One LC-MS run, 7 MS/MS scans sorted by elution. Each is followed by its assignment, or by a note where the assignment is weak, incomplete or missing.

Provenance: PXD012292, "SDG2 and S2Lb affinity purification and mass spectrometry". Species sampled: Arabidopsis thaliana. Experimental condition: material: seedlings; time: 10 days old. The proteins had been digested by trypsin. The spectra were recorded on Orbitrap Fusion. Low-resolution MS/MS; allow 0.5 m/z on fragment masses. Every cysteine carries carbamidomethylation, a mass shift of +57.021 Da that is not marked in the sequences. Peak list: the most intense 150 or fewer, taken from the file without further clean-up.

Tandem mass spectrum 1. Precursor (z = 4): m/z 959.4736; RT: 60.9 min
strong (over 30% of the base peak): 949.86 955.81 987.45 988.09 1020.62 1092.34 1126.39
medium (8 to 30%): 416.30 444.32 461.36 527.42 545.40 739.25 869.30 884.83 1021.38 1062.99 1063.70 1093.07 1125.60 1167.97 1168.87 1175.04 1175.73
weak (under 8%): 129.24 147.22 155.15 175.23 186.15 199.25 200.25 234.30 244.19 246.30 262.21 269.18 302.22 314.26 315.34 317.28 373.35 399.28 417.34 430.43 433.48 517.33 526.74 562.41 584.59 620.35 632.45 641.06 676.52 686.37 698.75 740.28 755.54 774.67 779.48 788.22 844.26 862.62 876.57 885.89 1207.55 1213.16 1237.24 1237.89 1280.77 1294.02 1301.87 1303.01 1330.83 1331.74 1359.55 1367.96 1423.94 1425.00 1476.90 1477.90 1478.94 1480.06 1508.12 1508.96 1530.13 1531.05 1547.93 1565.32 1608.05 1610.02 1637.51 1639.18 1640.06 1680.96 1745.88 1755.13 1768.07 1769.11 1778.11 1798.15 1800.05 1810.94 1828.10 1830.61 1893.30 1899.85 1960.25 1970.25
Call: GAANFTSQVIIMN[Deamidated]HP[Oxidation]GQIGNGYAPVLDCHTSHIAVK, leaning, 70%; else GAANFTSQVIIM[Oxidation]NHPGQIGN[Deamidated]GYAPVLDCHTSHIAVK, doubtful, 15%; else GAANFTSQVIIM[Oxidation]N[Deamidated]HPGQIGNGYAPVLDCHTSHIAVK, doubtful, 5%
The site of the modification is ambiguous.
Neutral mass: 3833.865 Da
Peak identities (first sequence):
y1: 147.22
b3: 200.25
y2: 246.30
b4: 314.26
y3: 317.28
y4: 430.43
b5-17: 444.32
b5: 461.36
b6-17: 545.40
b6: 562.41
y10^2: 584.59
b7-17: 632.45
y13^2: 739.25
y7: 755.54
y14^2: 774.67
b9: 876.57
y16^2: 884.83
y27^3: 987.45
y28^3: 1020.62
b21^2 or y29^3: 1062.99
y30^3: 1092.34
y31^3: 1125.60
y32-18^3: 1168.87
y32^3: 1175.04
y22^2: 1175.73
y11: 1280.77
b13-17: 1331.74
y26^2: 1423.94
y13: 1476.90
y13 M+1: 1477.90

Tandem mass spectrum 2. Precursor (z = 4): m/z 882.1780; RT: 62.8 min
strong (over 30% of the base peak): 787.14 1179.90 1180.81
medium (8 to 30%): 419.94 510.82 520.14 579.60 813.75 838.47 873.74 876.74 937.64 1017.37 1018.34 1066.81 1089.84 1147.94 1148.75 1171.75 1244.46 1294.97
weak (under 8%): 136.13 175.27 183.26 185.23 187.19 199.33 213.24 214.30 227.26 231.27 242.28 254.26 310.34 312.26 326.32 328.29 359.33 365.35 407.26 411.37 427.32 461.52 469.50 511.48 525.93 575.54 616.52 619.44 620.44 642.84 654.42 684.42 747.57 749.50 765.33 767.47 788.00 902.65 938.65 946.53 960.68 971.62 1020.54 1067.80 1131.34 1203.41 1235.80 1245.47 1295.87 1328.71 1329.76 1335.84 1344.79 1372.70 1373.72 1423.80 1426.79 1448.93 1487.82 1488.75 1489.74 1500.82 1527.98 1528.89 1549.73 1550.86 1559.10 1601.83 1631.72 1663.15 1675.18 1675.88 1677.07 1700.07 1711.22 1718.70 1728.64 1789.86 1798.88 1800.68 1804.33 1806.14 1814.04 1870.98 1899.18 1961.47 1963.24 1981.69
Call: NIHTTSLAVTEPEVNDEFTGDKEAYM[Oxidation]ASVLAR selected as M+1, tentative, 55%; else NIHTTSLAVTEPEVN[Deamidated]DEFTGDKEAYM[Oxidation]ASVLAR, tentative, 40%
Either deamidation, or the instrument picked a heavier isotope.
Neutral mass: 3524.683 Da (M+1 peak)
Peak identities (first sequence):
imm(Y): 136.13
y1: 175.27
b3^2: 183.26
y3: 359.33
b3: 365.35
b8^2: 419.94
b9^2: 469.50
b10-18^2: 510.82
b10^2: 520.14
y6: 616.52
b6: 654.42
b7-18: 749.50
b7: 767.47
y21^3: 787.14
b8: 838.47
y16^2: 902.65
b9: 937.64
b9 M+1: 938.65
y18^2 or b28-18^3: 1017.37
y19^2: 1066.81
y20^2: 1131.34
y21^2: 1179.90
y22^2: 1244.46
y23^2: 1294.97
b25-18^2: 1372.70

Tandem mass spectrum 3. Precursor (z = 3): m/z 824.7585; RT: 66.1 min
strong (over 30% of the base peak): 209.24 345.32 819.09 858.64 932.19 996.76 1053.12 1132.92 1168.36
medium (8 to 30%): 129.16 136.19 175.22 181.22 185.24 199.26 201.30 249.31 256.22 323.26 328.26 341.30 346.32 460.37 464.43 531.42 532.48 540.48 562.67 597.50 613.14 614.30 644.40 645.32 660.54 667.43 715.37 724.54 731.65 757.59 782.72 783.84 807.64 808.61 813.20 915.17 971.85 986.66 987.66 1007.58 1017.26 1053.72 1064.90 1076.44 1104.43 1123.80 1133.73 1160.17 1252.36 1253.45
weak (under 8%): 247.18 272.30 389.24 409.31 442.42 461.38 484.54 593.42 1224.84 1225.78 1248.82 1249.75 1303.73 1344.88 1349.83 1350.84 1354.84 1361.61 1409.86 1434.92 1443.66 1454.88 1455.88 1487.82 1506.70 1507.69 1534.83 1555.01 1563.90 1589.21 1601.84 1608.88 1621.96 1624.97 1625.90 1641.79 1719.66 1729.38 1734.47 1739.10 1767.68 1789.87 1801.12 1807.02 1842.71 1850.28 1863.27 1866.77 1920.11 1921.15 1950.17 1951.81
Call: HAGGPWELGLTETHQTLIAN[Deamidated]GLR, fairly confident, 95%
Chemical formula: C109H170N32O34
Error: -0.8 ppm
Neutral mass: 2471.254 Da
Order taken from the database: P5-L8, G9-L10, T11-E12, G21-L22
Peak identities:
y1: 175.22
a2: 181.22
b2: 209.24
b4: 323.26
y3-17: 328.26
y3: 345.32
y11^3: 409.31
y4-18: 442.42
y4: 460.37
y4 M+1: 461.38
y5: 531.42
y10^2: 562.67
y11^2: 613.14
y6: 644.40
y7: 757.59
y15^2: 813.20
p-18^3: 819.09
y8: 858.64
b17^2: 915.17
b18^2: 971.85
y9: 986.66
y9 M+1: 987.66
b20^2: 1064.90
y20^2: 1104.43
y10: 1123.80
y21^2: 1132.92
y22^2: 1168.36
y11: 1224.84
y11 M+1: 1225.78
b12: 1248.82
b12 M+1: 1249.75
b13: 1349.83
y13: 1454.88
y13 M+1: 1455.88
y15: 1624.97
y15 M+1: 1625.90

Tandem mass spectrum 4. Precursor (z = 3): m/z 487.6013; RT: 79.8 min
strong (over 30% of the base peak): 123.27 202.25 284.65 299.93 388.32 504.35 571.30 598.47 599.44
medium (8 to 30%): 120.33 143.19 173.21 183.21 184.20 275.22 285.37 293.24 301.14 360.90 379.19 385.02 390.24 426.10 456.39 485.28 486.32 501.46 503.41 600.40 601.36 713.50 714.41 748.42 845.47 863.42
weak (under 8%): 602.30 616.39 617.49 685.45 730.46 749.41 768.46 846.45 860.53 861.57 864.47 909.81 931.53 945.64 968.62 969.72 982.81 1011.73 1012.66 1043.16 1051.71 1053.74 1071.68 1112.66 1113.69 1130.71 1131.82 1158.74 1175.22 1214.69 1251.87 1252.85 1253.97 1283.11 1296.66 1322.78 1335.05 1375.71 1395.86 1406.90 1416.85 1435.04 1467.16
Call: [Acetyl]-LHPGGPFDPLGLAK, leaning, 80%; else something unlisted, doubtful, 20%
Neutral mass: 1459.782 Da
Peak identities:
imm(F): 120.33
b2-18: 275.22
b2: 293.24
y6^2: 299.93
y4: 388.32
b3: 390.24
y5: 501.46
b5: 504.35
y6: 598.47
y6 M+1: 599.44
b6: 601.36
b6 M+1: 602.30
y7: 713.50
y7 M+1: 714.41
b7-18: 730.46
b7: 748.42
b7 M+1: 749.41
b8-18: 845.47
b8-18 M+1: 846.45
y8: 860.53
y8 M+1: 861.57
b8: 863.42
b8 M+1: 864.47
y11: 1071.68

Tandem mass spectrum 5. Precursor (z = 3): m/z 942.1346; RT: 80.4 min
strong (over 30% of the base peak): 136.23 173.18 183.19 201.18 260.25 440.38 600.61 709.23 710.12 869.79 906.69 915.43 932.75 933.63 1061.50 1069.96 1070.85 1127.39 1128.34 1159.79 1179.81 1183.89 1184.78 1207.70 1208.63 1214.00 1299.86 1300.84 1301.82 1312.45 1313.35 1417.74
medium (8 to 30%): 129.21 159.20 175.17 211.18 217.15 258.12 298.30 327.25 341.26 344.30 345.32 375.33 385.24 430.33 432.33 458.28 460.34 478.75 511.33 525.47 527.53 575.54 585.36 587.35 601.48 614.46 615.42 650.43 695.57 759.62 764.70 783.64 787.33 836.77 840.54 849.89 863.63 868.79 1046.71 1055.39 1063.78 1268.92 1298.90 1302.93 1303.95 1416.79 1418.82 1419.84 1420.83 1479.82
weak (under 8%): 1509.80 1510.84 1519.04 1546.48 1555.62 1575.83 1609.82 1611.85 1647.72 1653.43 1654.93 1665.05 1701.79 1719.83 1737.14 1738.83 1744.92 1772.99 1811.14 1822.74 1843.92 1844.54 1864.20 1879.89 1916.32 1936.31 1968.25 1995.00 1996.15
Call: TVSGIINGMDVQEWNPSTDKYIDIK selected as M+1, tentative, 60%; else TVSGIIN[Deamidated]GMDVQEWNPSTDKYIDIK, doubtful, 30%
Either deamidation, or the instrument picked a heavier isotope.
Neutral mass: 2823.382 Da (M+1 peak)
Peak identities (first sequence):
y1-18: 129.21
imm(Y): 136.23
imm(W): 159.20
a2: 173.18
b2-18: 183.19
b2: 201.18
y2: 260.25
b4-18: 327.25
b4: 345.32
y3: 375.33
a5: 430.33
b5: 458.28
y14^2: 868.79
b17^2: 915.43
y18^2: 1069.96
y19^2: 1127.39
b21-18^2: 1159.79
y10: 1179.81
y20^2: 1183.89
y22^2: 1268.92
y23^2: 1312.45
y12: 1479.82
y14-17: 1719.83

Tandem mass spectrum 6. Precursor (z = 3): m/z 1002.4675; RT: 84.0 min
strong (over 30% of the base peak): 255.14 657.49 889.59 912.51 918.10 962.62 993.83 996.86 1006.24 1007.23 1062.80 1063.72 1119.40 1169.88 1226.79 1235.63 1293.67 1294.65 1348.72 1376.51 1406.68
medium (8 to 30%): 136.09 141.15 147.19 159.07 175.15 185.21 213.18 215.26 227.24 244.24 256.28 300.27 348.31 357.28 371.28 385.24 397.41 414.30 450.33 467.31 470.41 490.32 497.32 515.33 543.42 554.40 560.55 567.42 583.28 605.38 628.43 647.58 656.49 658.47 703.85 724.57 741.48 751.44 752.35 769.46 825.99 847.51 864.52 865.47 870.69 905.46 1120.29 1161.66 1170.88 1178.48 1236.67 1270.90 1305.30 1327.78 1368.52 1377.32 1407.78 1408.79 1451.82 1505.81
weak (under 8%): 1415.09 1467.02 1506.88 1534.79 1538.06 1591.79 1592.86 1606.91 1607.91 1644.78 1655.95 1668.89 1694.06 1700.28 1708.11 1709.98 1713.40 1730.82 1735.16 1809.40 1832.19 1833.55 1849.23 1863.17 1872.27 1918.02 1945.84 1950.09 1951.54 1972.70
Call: [Delta:H(2)C(2)]-GGNPDSNTLISDTTTVICLDDYHSLDR, fairly confident, 85%; else something unlisted, doubtful, 15%
Error: +2.9 ppm
Neutral mass: 3004.381 Da
Order taken from the database: G1-G2, D12-T13, D21-H23, S24-D26
Peak identities:
imm(Y): 136.09
b2: 141.15
y1: 175.15
a3: 227.24
b3: 255.14
y3-18 or b8^2: 385.24
b5-17: 450.33
b5: 467.31
y4: 490.32
b6: 554.40
y9^2: 567.42
y10^2: 647.58
y11^2: 703.85
b8: 769.46
y22^3: 847.51
b9-18: 864.52
y7: 905.46
y24^3: 918.10
y16^2: 962.62
b19^2: 993.83
p-18^3: 996.86
y17^2: 1006.24
y18^2: 1062.80
y19^2: 1119.40
y20^2: 1169.88
y21^2: 1226.79
y10: 1293.67
y23^2: 1327.78
y24^2: 1376.51
y11: 1406.68
y11 M+1: 1407.78
y12: 1505.81
y12 M+1: 1506.88
y13: 1606.91
y13 M+1: 1607.91
y14: 1708.11

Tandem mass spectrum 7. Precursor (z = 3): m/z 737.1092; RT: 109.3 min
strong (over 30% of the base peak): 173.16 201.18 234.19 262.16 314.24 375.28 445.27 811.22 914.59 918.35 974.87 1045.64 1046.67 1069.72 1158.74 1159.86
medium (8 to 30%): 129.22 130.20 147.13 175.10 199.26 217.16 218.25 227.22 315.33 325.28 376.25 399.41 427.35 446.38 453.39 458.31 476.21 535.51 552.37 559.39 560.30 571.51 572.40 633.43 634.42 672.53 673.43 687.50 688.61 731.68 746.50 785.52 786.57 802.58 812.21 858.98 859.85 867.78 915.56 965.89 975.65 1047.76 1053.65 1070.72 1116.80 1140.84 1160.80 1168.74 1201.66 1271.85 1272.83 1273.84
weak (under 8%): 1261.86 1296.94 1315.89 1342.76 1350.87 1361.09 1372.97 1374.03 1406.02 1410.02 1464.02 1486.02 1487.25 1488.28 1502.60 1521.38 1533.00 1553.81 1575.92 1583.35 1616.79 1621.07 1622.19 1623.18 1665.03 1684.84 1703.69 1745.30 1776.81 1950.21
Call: NFLTLPNIKVPLILGIW[Oxidation]GGK, leaning, 70%; else something unlisted, doubtful, 30%
Neutral mass: 2208.306 Da
Peak identities:
y1-18: 129.22
y1: 147.13
a2: 234.19
b2: 262.16
b3: 375.28
b3 M+1: 376.25
y4-18: 445.27
y4-18 M+1: 446.38
b4-18: 458.31
b4: 476.21
y10^2: 535.51
y5-17: 559.39
y5-17 M+1: 560.30
y6: 633.43
y6 M+1: 634.42
y7: 746.50
y15^2: 811.22
y16^2: 867.78
y17^2: 918.35
y18^2: 974.87
y10: 1069.72
y10 M+1: 1070.72
b10: 1140.84
y11: 1168.74
y12: 1296.94
b12: 1350.87
y13: 1410.02
b13: 1464.02
y15: 1621.07